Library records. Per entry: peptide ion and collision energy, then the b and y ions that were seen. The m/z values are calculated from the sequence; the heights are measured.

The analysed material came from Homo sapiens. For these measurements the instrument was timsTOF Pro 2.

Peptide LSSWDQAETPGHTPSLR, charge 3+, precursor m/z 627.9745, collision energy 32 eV
#1 432.738	71 [y8^2]
#2 472.288	51 [y4]
#3 483.262	78 [y9^2]
#4 547.783	50 [y10^2]
#5 573.336	49 [y5]
#6 583.302	43 [y11^2]
#7 589.262	36 [b5]
#8 647.331	79 [y12^2]
#9 655.294	100 [b12^2]
#10 704.844	47 [y13^2]
#11 710.394	30 [y6]
#12 767.416	62 [y7]
#13 788.357	34 [b7]
#14 797.860	45 [b15^2]
#15 797.884	39 [y14^2]
#16 841.400	83 [y15^2]
#17 864.469	75 [y8]
#18 884.916	55 [y16^2]
#19 917.400	15 [b8]
#20 965.516	44 [y9]
#21 1094.559	49 [y10]
#22 1165.596	30 [y11]
#23 1293.655	12 [y12]

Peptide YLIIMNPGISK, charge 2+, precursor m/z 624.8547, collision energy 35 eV
#1 277.155	40 [b2]
#2 390.239	51 [b3]
#3 501.303	37 [y5]
#4 503.323	27 [b4]
#5 615.346	26 [y6]
#6 746.387	100 [y7]
#7 859.471	58 [y8]
#8 902.480	24 [b8]
#9 972.555	77 [y9]
#10 1085.639	26 [y10]

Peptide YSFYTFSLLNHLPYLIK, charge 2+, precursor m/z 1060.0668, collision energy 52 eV
#1 373.281	32 [y3]
#2 398.171	67 [b3]
#3 536.344	42 [y4]
#4 561.234	23 [b4]
#5 633.397	98 [y5]
#6 662.282	60 [b5]
#7 746.481	100 [y6]
#8 809.350	14 [b6]
#9 883.540	77 [y7]
#10 896.383	42 [b7]
#11 997.583	73 [y8]
#12 1009.467	31 [b8]
#13 1110.667	48 [y9]
#14 1223.751	35 [y10]
#15 1310.783	43 [y11]
#16 1373.652	75 [b11]
#17 1457.851	38 [y12]
#18 1486.737	8 [b12]

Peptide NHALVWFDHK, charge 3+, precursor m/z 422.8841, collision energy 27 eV
#1 252.109	100 [b2]
#2 284.172	41 [y2]
#3 323.146	26 [b3]
#4 399.199	45 [y3]
#5 436.230	51 [b4]
#6 535.299	39 [b5]
#7 546.267	36 [y4]
#8 732.346	54 [y5]